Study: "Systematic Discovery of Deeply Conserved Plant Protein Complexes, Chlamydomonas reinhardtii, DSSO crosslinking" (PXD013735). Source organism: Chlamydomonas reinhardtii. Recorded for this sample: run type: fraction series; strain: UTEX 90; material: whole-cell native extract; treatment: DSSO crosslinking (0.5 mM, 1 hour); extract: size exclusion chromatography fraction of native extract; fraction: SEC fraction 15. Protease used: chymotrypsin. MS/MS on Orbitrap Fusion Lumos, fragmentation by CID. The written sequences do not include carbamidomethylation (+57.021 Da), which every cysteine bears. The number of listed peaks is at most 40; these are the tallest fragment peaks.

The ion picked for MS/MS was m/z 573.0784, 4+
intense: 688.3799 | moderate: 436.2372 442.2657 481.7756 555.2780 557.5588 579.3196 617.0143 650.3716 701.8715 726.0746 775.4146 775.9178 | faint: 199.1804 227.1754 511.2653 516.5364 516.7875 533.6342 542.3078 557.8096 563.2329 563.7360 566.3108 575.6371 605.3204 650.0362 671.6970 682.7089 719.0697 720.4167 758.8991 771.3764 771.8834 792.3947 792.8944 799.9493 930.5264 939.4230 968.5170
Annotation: 199.1804 (a2) | 227.1754 (b2) | 442.2657 (y4-18) | 516.5364 (y19^4) | 516.7875 (y19^4 isotope) | 533.6342 (y15^3) | 579.3196 (y16^3) | 617.0143 (y17^3) | 650.0362 (y18^3) | 650.3716 (y18^3 isotope) | 688.3799 (y19^3) | 726.0746 (y20^3) | 799.9493 (y15^2)
Peptide call: IIDVLHPGRANVSKSELAEKL
Conf.: 90%
PTMs: none
Molecular formula: C101H173N29O31
Calculated mass: 2288.2852 Da
Precursor error: -0.3 ppm
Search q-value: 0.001
Species: Chlamydomonas reinhardtii